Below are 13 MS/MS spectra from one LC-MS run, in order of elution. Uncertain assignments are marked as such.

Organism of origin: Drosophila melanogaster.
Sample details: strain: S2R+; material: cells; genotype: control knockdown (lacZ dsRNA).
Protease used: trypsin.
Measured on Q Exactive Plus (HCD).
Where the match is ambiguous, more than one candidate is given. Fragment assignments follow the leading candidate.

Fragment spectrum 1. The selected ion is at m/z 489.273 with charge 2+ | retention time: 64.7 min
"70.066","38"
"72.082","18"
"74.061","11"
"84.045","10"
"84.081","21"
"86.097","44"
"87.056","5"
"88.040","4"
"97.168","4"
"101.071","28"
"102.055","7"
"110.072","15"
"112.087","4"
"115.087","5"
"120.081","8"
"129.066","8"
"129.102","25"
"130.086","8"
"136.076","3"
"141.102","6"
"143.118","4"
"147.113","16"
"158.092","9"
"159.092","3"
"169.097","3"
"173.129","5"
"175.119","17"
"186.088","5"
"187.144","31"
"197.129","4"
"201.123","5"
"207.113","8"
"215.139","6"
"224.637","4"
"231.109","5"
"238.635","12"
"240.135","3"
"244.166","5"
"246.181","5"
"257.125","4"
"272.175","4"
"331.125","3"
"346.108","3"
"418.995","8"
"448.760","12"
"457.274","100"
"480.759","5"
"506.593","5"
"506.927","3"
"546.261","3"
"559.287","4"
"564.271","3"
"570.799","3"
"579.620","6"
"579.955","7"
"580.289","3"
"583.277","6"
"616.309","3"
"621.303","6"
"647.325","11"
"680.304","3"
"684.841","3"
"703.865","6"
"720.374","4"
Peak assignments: none
Candidates, best first: unassigned

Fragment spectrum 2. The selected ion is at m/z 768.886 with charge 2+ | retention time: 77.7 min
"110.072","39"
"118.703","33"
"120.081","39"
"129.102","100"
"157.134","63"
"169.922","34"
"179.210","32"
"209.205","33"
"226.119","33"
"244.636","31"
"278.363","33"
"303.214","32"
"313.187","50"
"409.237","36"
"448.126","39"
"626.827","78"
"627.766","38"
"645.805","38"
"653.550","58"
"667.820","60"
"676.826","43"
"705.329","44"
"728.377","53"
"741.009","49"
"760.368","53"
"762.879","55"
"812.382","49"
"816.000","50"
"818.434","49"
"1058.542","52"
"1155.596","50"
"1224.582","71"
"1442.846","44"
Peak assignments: 157.134 = a2 | 303.214 = y2 | 313.187 = b3 | 667.820 = y11-H2O^2 | 676.826 = y11^2 | 760.368 = prec-NH3^2 | 818.434 = y7 | 1224.582 = y10
Candidates, best first:
#1 AIQYQDELESGKR (highly likely)

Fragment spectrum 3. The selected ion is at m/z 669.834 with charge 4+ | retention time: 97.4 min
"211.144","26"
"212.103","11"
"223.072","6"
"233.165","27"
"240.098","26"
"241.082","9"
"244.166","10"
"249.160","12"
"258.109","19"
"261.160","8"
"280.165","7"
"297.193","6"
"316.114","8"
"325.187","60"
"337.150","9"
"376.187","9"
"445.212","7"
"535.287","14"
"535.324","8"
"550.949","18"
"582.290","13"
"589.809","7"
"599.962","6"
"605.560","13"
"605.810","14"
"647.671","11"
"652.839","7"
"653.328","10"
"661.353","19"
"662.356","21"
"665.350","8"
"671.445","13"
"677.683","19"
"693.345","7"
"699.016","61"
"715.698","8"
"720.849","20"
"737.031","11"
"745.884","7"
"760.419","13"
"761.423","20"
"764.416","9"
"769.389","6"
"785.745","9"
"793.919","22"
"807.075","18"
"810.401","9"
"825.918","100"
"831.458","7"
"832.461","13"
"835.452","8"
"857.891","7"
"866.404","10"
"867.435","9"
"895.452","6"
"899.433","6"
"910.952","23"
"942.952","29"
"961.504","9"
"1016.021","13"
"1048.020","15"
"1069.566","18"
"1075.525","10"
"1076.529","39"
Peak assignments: 211.144 = internal PL | 212.103 = internal NP | 240.098 = b2-H2O | 241.082 = b2-NH3 | 258.109 = b2 | 325.187 = internal PLN | 337.150 = b3-H2O | 445.212 = internal PLSM[Oxidation] | 535.287 = y10^2 | 535.324 = internal PLNPL | 550.949 = y15^3 | 582.290 = b5 | 599.962 = y16^3 | 605.560 = y22^4 | 605.810 = y22^4 M+1 | 665.350 = y6 | 699.016 = y19^3 | 720.849 = y13^2 | 737.031 = y20^3 | 764.416 = y7 | 793.919 = y15-CH4SO^2 | 807.075 = y22^3 | 825.918 = y15^2 | 835.452 = y8 | 867.435 = y16-CH4SO^2 | 899.433 = y16^2 | 910.952 = y17-CH4SO^2 | 942.952 = y17^2 | 1016.021 = y19-CH4SO^2 | 1048.020 = y19^2 | 1069.566 = y10
Candidates, best first:
#1 EQPLNPLSM[Oxidation]PLSM[Oxidation]HPHAVAHANPR (highly likely)
Probably co-isolated: LFDEAVSTQTPK (2+), giving 244.166 = y2 | 261.160 = b2 | 376.187 = b3 | 661.353 = y6 | 760.419 = y7 | 831.458 = y8 | 1075.525 = y10

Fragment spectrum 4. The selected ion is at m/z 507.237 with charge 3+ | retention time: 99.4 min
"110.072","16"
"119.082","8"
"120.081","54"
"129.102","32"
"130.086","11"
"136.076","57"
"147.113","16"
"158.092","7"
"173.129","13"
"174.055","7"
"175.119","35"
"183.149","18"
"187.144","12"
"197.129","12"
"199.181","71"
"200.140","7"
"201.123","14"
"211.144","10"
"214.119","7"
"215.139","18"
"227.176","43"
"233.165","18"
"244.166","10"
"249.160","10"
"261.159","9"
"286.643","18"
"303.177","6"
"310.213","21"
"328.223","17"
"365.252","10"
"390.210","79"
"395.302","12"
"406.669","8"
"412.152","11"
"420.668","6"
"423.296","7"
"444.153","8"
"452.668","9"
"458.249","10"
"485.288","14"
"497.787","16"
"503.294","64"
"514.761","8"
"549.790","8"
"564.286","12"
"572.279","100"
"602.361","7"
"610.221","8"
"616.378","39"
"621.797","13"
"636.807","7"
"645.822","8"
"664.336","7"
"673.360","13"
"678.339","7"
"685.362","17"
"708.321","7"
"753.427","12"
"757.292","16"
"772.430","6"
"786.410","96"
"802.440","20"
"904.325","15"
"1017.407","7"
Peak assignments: 110.072 = H immonium | 120.081 = F immonium | 158.092 = y1-NH3 | 175.119 = y1 | 303.177 = y2 | 390.210 = y3 | 444.153 = b7-NH3^2 | 452.668 = b7^2 | 485.288 = y4-H2O | 503.294 = y4 | 610.221 = b5 | 616.378 = y5 | 636.807 = y10-H2O^2 | 645.822 = y10^2 | 757.292 = b6 | 904.325 = b7 | 1017.407 = b8
Candidates, best first:
#1 NDQHDFM[Oxidation]LLSQR (almost certain)

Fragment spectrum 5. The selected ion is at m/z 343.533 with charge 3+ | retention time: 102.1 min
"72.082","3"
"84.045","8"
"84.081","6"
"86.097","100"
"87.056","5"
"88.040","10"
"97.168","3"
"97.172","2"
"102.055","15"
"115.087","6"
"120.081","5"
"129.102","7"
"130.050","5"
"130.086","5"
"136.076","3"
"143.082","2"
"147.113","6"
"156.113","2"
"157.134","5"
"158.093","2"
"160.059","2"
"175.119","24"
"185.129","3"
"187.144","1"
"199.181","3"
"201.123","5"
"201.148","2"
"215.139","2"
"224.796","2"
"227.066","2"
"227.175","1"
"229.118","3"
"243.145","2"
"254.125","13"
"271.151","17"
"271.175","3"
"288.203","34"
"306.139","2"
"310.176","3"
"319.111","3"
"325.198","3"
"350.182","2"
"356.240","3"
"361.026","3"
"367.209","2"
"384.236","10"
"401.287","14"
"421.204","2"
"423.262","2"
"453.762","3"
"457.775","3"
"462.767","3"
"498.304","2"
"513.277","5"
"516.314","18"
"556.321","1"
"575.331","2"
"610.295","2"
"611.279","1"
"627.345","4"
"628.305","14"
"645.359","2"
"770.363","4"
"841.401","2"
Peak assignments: 84.045 = E-H2O immonium | 86.097 = L/I immonium | 87.056 = a1 | 88.040 = D immonium | 102.055 = E immonium | 158.093 = y1-NH3 | 175.119 = y1 | 199.181 = internal LI-CO | 201.123 = internal DL-CO | 201.148 = y3^2 | 227.175 = internal LI | 229.118 = internal DL | 254.125 = b2-NH3 | 271.151 = b2 | 271.175 = y2-NH3 | 288.203 = y2 | 356.240 = a3 | 367.209 = b3-NH3 | 384.236 = b3 | 401.287 = y3 | 457.775 = y7^2 | 498.304 = y4-H2O | 513.277 = b4 | 516.314 = y4 | 610.295 = b5-H2O | 611.279 = b5-NH3 | 627.345 = y5-H2O | 628.305 = b5 | 645.359 = y5
Candidates, best first:
#1 NRLEDLIR (almost certain)

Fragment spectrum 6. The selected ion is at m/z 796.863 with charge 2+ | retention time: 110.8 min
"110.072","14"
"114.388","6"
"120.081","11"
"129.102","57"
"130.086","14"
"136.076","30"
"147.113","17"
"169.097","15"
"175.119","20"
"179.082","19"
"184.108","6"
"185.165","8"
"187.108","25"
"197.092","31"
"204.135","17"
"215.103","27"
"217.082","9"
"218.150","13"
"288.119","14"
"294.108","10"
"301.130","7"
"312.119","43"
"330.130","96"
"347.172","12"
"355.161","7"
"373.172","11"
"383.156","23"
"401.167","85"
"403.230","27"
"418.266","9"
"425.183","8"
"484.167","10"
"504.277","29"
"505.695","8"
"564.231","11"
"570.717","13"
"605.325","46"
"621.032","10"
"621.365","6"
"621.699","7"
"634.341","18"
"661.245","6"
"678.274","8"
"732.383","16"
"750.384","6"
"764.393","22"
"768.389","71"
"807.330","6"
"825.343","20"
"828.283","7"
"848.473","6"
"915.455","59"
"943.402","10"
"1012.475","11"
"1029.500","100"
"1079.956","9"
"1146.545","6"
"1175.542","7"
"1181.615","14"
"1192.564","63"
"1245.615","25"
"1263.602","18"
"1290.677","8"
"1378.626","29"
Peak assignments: 129.102 = y1-H2O | 130.086 = y1-NH3 | 147.113 = y1 | 187.108 = y2-NH3 | 204.135 = y2 | 418.266 = y4 | 484.167 = b4 | 634.341 = y6 | 828.283 = b7-H2O | 848.473 = y8
Candidates, best first:
#1 [Gln->pyro-Glu]-QEQDM[Oxidation]NTLSETLGK (highly likely)

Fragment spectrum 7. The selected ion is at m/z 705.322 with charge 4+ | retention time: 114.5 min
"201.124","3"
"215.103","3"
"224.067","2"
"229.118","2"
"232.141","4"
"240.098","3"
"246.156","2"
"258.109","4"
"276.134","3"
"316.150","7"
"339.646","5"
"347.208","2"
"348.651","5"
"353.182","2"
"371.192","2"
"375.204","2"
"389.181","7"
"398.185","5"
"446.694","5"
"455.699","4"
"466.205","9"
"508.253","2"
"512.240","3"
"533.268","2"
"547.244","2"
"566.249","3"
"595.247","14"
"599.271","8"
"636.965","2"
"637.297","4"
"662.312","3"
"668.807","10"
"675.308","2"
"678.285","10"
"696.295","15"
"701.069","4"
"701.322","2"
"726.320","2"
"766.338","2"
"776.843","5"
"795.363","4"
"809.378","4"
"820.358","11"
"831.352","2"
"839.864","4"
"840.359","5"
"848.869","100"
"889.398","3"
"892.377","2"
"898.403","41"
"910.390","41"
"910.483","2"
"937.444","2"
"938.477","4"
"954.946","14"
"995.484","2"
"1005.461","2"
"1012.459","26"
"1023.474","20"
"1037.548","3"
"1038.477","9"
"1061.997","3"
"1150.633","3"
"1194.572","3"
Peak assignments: 201.124 = internal TV | 215.103 = internal VD | 229.118 = internal VE | 232.141 = y2 | 316.150 = internal TVD | 339.646 = b7-H2O^2 | 348.651 = b7^2 | 389.181 = b8-H2O^2 | 398.185 = b8^2 | 446.694 = b9-H2O^2 | 455.699 = b9^2 | 466.205 = b5 | 508.253 = y4 | 512.240 = b10^2 | 547.244 = y13^3 | 566.249 = y14^3 | 595.247 = b6 | 599.271 = y15^3 | 636.965 = y16^3 | 637.297 = y5 | 668.807 = y10^2 | 675.308 = y17^3 | 678.285 = b7-H2O | 696.295 = b7 | 701.069 = prec-NH3^4 | 701.322 = prec-NH3^4 M+1 | 726.320 = y11^2 | 766.338 = y6 | 776.843 = y12^2 | 795.363 = b8 | 820.358 = y13^2 | 839.864 = y14-H2O^2 | 840.359 = y14-NH3^2 | 848.869 = y14^2 | 889.398 = y15-H2O^2 | 892.377 = b9-H2O | 898.403 = y15^2 | 910.390 = b9 | 954.946 = y16^2 | 995.484 = a10 | 1005.461 = b10-H2O | 1012.459 = y17^2 | 1023.474 = b10 | 1061.997 = y18^2
Candidates, best first:
#1 HGDGVETVDLVGSTDNRHYEEFEGR (almost certain)

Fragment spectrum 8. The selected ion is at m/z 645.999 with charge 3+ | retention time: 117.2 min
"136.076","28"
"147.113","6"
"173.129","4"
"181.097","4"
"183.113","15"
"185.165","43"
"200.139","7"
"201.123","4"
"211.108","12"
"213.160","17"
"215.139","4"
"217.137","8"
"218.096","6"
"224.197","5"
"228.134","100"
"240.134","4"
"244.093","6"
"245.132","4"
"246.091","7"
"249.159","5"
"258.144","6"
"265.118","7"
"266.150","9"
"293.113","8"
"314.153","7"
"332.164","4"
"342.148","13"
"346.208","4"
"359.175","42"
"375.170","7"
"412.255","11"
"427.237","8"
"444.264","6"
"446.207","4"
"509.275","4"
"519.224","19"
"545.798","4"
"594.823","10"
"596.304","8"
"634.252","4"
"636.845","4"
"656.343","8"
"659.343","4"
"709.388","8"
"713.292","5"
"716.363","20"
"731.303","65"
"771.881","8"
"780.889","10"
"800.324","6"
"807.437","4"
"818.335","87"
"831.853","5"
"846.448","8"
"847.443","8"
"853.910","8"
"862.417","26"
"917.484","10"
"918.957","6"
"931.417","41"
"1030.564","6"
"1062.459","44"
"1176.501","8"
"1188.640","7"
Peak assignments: 136.076 = Y immonium | 147.113 = y1 | 185.165 = a2 | 213.160 = b2 | 258.144 = y2-NH3 | 346.208 = y3 | 509.275 = y4 | 594.823 = y11^2 | 596.304 = y5 | 659.343 = y12^2 | 709.388 = y6 | 716.363 = y13^2 | 771.881 = y14-H2O^2 | 780.889 = y14^2 | 846.448 = y7 | 853.910 = y15-NH3^2 | 862.417 = y15^2 | 917.484 = y8 | 918.957 = y16^2 | 1030.564 = y9 | 1188.640 = y11
Candidates, best first:
#1 VLYENEGTLAHISYAQK (almost certain)
Probably co-isolated: LNMLSPDGSC[Nethylmaleimide]K (2+), giving 228.134 = b2 | 359.175 = b3 | 375.170 = y2 | 519.224 = y4 | 634.252 = y5 | 656.343 = b6 | 731.303 = y6 | 818.335 = y7 | 931.417 = y8 | 1062.459 = y9 | 1176.501 = y10

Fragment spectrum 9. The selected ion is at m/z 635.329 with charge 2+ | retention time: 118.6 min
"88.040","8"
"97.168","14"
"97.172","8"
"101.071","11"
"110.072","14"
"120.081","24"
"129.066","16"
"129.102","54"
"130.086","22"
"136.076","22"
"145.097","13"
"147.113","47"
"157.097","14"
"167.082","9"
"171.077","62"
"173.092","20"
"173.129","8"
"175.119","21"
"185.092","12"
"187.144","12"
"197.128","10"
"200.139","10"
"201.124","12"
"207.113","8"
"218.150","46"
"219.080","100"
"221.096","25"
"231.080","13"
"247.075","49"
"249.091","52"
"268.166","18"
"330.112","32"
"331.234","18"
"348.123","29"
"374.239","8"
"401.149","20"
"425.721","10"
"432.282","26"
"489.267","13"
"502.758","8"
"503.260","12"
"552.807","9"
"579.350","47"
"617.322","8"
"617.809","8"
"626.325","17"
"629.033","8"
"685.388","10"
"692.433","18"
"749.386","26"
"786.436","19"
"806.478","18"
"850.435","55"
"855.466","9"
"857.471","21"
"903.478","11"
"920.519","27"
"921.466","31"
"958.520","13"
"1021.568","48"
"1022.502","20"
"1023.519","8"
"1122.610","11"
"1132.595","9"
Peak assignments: 120.081 = F immonium | 129.102 = y1-H2O | 130.086 = y1-NH3 | 147.113 = y1 | 185.092 = b2-CH4SO | 200.139 = y2-H2O | 201.124 = y2-NH3 | 218.150 = y2 | 221.096 = a2 | 231.080 = b2-H2O | 249.091 = b2 | 331.234 = y3 | 432.282 = y4 | 552.807 = y10-H2O^2 | 579.350 = y5 | 626.325 = prec-H2O^2 | 692.433 = y6 | 806.478 = y7 | 920.519 = y8 | 1021.568 = y9 | 1122.610 = y10
Candidates, best first:
#1 M[Oxidation]TTNNIFTIAK (almost certain)
Probably co-isolated: DMTATLM[Oxidation]DNLK (2+), giving 247.075 = b2 | 348.123 = b3 | 374.239 = y3 | 489.267 = y4 | 749.386 = y6 | 850.435 = y7 | 921.466 = y8

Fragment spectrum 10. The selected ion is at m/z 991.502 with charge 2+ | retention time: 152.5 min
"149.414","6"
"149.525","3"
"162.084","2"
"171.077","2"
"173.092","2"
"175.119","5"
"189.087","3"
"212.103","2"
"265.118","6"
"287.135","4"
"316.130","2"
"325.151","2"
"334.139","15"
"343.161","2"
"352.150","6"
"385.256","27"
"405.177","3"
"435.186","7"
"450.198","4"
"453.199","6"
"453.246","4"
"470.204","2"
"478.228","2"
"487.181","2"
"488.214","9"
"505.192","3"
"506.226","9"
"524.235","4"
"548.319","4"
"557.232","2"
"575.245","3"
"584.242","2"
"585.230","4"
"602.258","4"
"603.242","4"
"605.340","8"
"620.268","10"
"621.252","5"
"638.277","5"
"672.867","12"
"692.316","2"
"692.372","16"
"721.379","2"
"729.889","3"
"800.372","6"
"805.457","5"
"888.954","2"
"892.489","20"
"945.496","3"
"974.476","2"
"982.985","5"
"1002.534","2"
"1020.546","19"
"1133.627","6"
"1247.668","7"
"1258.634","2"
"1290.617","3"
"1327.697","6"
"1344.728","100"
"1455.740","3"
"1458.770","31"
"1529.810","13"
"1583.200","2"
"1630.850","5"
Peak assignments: 171.077 = b2-H2O | 173.092 = internal TA | 175.119 = y1 | 189.087 = b2 | 212.103 = internal NP | 265.118 = internal YT | 287.135 = internal TAN | 334.139 = b3-H2O | 352.150 = b3 | 385.256 = y3 | 405.177 = internal SGYP | 435.186 = b4-H2O | 450.198 = internal YTAN | 453.199 = b4 | 453.246 = internal PNLQ | 506.226 = b5-H2O | 524.235 = b5 | 548.319 = y4 | 605.340 = y5 | 620.268 = b6-H2O | 621.252 = b6-NH3 | 638.277 = b6 | 672.867 = y12^2 | 692.372 = y6 | 721.379 = y13-NH3^2 | 729.889 = y13^2 | 805.457 = y7 | 888.954 = y16-NH3^2 | 892.489 = y8 | 982.985 = prec-NH3^2 | 1002.534 = y9-H2O | 1020.546 = y9 | 1133.627 = y10 | 1247.668 = y11 | 1327.697 = y12-NH3 | 1344.728 = y12 | 1458.770 = y13 | 1529.810 = y14 | 1630.850 = y15
Candidates, best first:
#1 TSYTANPNLQSLSGYPLR (almost certain)

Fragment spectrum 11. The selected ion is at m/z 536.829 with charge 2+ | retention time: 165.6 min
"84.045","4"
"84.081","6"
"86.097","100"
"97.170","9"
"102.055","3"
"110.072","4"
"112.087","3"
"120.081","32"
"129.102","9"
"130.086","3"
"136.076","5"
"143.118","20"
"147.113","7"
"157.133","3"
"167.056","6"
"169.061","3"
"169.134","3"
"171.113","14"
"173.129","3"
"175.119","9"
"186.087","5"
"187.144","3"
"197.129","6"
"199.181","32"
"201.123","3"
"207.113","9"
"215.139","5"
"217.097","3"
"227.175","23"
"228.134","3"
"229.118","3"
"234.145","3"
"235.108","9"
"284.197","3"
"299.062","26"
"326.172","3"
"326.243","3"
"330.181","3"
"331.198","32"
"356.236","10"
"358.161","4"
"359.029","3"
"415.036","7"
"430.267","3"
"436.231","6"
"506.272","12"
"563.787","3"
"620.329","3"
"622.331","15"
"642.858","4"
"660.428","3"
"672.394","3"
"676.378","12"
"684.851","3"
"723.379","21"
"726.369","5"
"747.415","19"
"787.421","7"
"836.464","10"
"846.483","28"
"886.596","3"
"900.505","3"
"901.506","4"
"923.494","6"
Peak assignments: 86.097 = L/I immonium | 112.087 = R-NH3 immonium | 120.081 = F immonium | 175.119 = y1 | 199.181 = a2 | 207.113 = internal FS-CO | 217.097 = internal FS-H2O | 227.175 = b2 | 228.134 = internal VAG | 235.108 = internal FS | 326.243 = b3 | 330.181 = y6-NH3^2 | 506.272 = y4 | 676.378 = y6 | 747.415 = y7 | 846.483 = y8
Candidates, best first:
#1 LIVAGLPFSR (almost certain)
Probably co-isolated: GLLDELVPSK (2+), giving 147.113 = y1 | 171.113 = b2 | 234.145 = y2 | 284.197 = b3 | 331.198 = y3 | 430.267 = y4 | 672.394 = y6 | 787.421 = y7 | 900.505 = y8

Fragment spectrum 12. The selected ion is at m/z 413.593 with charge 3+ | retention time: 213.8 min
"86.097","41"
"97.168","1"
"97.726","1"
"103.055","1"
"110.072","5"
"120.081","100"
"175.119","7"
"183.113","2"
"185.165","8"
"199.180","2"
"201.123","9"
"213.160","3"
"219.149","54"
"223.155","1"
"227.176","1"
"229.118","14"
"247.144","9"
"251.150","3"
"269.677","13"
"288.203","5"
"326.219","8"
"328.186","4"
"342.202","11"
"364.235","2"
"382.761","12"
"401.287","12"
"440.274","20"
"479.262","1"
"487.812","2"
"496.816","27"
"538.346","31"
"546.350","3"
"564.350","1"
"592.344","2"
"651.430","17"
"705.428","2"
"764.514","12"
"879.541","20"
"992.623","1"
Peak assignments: 86.097 = L/I immonium | 110.072 = H immonium | 120.081 = F immonium | 175.119 = y1 | 185.165 = internal VI-CO | 199.180 = internal LL-CO | 201.123 = internal ID-CO | 213.160 = internal VI | 219.149 = a2 | 223.155 = internal LH-CO | 227.176 = internal LL | 229.118 = internal ID | 247.144 = b2 | 251.150 = internal LH | 269.677 = y4^2 | 288.203 = y2 | 326.219 = y5^2 | 328.186 = internal VID | 342.202 = internal IDL | 364.235 = internal LLH | 382.761 = y6^2 | 401.287 = y3 | 440.274 = y7^2 | 479.262 = internal DLLH | 487.812 = y8-H2O^2 | 496.816 = y8^2 | 538.346 = y4 | 546.350 = y9^2 | 651.430 = y5 | 764.514 = y6 | 879.541 = y7 | 992.623 = y8
Candidates, best first:
#1 FVIDLLHLLR (almost certain)

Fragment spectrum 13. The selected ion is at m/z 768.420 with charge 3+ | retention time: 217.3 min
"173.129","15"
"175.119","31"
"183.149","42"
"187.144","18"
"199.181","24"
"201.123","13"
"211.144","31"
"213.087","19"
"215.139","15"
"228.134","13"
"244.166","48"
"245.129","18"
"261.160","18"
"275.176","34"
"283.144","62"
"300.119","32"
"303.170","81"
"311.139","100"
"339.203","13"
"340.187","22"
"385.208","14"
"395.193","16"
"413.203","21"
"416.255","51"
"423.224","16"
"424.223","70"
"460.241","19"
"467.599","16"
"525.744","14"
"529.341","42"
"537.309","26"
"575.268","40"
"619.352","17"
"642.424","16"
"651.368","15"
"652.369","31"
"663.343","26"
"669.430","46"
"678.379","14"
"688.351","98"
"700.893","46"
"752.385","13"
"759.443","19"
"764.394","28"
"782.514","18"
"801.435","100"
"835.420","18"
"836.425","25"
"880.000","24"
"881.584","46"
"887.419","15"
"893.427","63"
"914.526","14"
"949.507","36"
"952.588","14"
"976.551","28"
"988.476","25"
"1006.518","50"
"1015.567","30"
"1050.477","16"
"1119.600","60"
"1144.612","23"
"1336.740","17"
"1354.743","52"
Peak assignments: 244.166 = y2 | 283.144 = a2 | 300.119 = internal PDS | 311.139 = b2 | 340.187 = internal PLE | 413.203 = internal LPDS | 424.223 = b3 | 460.241 = y4 | 537.309 = b4 | 575.268 = y5 | 688.351 = y6 | 801.435 = y7 | 836.425 = b7 | 914.526 = y8 | 949.507 = b8 | 1015.567 = y9 | 1144.612 = y10 | 1336.740 = y12-H2O | 1354.743 = y12
Candidates, best first:
#1 YFILPDSLPLETLLIDDTPK (almost certain)